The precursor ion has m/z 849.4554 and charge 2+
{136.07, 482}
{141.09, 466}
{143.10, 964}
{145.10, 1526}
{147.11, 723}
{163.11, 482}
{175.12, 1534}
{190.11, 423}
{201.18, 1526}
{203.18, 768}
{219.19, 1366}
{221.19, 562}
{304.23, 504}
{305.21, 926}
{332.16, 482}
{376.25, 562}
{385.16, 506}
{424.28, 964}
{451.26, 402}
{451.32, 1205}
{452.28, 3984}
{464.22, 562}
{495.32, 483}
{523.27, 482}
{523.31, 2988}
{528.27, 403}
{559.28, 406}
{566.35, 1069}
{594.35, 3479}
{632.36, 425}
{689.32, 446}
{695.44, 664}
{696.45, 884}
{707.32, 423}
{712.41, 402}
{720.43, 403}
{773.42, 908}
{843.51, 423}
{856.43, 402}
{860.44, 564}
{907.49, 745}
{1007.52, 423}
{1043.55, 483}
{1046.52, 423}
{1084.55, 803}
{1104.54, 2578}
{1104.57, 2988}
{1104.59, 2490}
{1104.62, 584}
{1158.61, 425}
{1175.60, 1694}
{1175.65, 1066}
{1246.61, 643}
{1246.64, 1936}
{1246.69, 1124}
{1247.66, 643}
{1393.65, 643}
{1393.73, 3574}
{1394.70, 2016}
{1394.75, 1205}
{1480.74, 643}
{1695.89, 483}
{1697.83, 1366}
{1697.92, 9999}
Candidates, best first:
1. [iTRAQ8plex]-FAAPFSPVISSDR (99%)
Mods: an iTRAQ 8-plex tag on the N-terminus | Elemental formula: C71[13C]7H120N19[15N]O22 | Theoretical neutral mass: 1696.9091 Da | Mass error: -7.6 ppm | Share of listed intensity explained: 47% | Cleavages seen: 7 of 12 | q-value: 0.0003 | Protein match: DUF2341 domain-containing protein (TEU_04045, A0A097QSX8) | Residues: 249-261 | Species: Thermococcus eurythermalis | Neutral mass: 1696.896 Da
Peak labels: y1 = 175.12; intact tag = 305.21; internal-PFS = 332.16; a1 = 424.28; b1 = 452.28; a2 = 495.32; b2 = 523.31; y5-H2O = 559.28; a3 = 566.35; b3 = 594.35; y7 = 773.42; y8 = 860.44; b6-H2O = 907.49; y9 = 1007.52; y10 = 1104.57; y11 = 1175.60; y12 = 1246.64; p = 1697.92

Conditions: In terms of species, the sample is from Thermococcus eurythermalis. Sample details: strain: A501; material: cells; medium: Thermococcales rich medium; genome: CP008887-CP008888. Digestion protease: trypsin. Acquisition instrument: TripleTOF 5600.